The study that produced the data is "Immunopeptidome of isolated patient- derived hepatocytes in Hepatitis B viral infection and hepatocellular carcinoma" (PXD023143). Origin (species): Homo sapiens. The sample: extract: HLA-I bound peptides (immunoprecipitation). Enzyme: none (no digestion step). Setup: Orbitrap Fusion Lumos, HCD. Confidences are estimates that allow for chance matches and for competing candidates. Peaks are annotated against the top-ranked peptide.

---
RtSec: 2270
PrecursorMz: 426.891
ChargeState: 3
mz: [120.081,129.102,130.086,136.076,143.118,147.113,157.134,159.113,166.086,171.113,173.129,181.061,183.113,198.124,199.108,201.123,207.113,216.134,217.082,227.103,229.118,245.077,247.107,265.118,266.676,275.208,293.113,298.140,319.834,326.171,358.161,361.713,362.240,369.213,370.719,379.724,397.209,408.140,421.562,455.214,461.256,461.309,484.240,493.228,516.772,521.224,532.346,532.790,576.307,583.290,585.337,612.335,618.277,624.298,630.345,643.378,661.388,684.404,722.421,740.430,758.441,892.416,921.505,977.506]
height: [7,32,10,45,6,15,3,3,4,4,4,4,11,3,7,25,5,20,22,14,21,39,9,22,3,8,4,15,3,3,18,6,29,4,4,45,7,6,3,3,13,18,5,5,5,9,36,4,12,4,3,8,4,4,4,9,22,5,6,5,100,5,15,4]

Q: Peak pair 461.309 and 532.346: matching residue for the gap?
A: The difference is 71.037, which corresponds to alanine (A), residue mass 71.037.

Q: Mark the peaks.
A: 147.113 is y1, 275.208 is y2, 362.240 is y3, 461.309 is y4, 532.346 is y5, 266.676 is y5++, 661.388 is y6, 758.441 is y7, 379.724 is y7++, 921.505 is y8, 461.256 is y8++, 583.290 is y10++, 229.118 is b2, 358.161 is b3, 521.224 is b4, 618.277 is b5, 129.102 is y1-H2O, 130.086 is y1-NH3, 643.378 is y6-H2O, 740.430 is y7-H2O, 370.719 is y7-H2O++, 516.772 is y9-H2O++, 201.123 is a2, 493.228 is a4, 143.118 is int(AV-CO), 171.113 is int(AV), 198.124 is int(SK-H2O), 199.108 is int(PE-CO), 216.134 is int(SK), 217.082 is int(DE-CO), 227.103 is int(PE), 245.077 is int(DE), 265.118 is int(EY-CO), 293.113 is int(EY), 298.140 is int(PEA), 397.209 is int(PEAV), 408.140 is int(DEY), 484.240 is int(PEAVS), 612.335 is int(PEAVSK), 136.076 is Y immonium

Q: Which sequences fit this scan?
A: LDEYPEAVSKK - high, 99%

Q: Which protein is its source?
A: Hydroxysteroid dehydrogenase-like protein 2 (HSDL2, Q6YN16), residues 274 to 284.

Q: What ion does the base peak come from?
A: m/z 758.441 represents y7, namely the last 7 residues (PEAVSKK), charge 1+.

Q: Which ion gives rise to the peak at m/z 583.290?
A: For m/z 583.290, the assignment is y10++: the last 10 residues (DEYPEAVSKK), charge 2+.

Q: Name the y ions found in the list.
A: y1, y2, y3, y4, y5, y6, y7, y8 and y10.